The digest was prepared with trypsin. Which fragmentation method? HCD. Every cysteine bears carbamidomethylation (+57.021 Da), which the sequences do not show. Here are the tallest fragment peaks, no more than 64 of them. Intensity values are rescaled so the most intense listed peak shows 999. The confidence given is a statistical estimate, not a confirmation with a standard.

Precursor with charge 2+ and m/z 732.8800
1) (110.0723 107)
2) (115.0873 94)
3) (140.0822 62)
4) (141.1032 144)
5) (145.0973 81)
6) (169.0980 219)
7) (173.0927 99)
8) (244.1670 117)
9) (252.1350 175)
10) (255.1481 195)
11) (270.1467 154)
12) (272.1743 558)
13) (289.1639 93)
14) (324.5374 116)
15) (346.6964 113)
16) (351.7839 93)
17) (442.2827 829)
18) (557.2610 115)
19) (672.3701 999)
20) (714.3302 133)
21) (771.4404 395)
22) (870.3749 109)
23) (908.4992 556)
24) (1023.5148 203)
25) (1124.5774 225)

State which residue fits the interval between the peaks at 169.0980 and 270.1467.
Observed difference: 101.0487. Matching residue: threonine (T). Residue mass: 101.0477.

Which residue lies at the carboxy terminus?
Arginine, written R.

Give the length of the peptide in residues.
14 amino acid residues.

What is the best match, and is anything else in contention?
* PATATN(deam)HVTEGIPR - 0.99

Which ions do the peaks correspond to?
272.17 (y2) | 442.28 (y4) | 672.37 (y6) | 771.44 (y7) | 908.50 (y8) | 1124.58 (y10) | 169.10 (b2) | 270.15 (b3) | 557.26 (b6) | 255.15 (y2-17) | 252.14 (b3-18) | 141.10 (a2) | 145.10 (AT-28 internal) | 173.09 (AT internal) | 110.07 (imm. H)